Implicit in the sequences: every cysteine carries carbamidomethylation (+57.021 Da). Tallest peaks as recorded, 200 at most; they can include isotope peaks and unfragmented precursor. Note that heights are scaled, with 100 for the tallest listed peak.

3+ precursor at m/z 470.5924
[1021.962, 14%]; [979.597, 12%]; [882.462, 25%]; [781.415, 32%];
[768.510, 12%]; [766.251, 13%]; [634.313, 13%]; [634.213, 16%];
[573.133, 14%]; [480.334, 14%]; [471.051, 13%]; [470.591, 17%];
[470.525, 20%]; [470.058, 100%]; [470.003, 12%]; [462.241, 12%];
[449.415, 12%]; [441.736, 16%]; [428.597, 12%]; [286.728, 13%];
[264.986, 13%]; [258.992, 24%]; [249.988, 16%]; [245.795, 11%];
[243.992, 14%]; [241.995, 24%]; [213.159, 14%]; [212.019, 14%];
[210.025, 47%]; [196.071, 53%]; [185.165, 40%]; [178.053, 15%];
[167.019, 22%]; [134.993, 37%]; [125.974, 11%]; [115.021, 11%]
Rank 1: LVDSLTSYLKDR, high
Molecular formula: C62H104N16O21
Theoretical neutral mass: 1408.7562 Da
Error: -0.6 ppm
Share of listed intensity explained: 19%
Cleavages seen: 3 of 11
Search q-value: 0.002
Measured neutral mass: 1408.755 Da
Fragment assignments:
781.415	y6+
882.462	y7+
441.736	y7++
213.159	b2+
185.165	a2+
470.591	p+++

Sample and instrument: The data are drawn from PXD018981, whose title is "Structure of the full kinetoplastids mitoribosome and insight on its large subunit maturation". The study covers Leishmania tarentolae and Trypanosoma cruzi cruzi. The digestion used trypsin. Which instrument? Q Exactive.